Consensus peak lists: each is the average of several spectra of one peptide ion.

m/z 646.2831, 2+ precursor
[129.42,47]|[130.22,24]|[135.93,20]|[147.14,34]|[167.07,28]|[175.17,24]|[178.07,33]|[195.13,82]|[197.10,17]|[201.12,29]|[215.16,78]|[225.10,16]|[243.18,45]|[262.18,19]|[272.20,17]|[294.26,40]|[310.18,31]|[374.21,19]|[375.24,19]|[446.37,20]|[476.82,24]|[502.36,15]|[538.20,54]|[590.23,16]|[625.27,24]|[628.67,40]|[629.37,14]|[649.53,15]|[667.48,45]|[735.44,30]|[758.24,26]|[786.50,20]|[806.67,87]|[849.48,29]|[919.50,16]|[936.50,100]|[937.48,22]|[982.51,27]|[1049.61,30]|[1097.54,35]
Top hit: GHDGEEPFEFK, 0.99
Modified residues: none | Calculated monoisotopic mass: 1290.5517 Da | Bond coverage: 5 of 10
Fragment matches: 147.14 (y1), 294.26 (y2), 667.48 (y5), 982.51 (y8), 1097.54 (y9), 195.13 (b2), 310.18 (b3), 625.27 (b6), 167.07 (a2)

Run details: Sample: Zea mays. The fragments were produced by HCD. Low-resolution MS/MS; allow 0.5 m/z on fragment masses.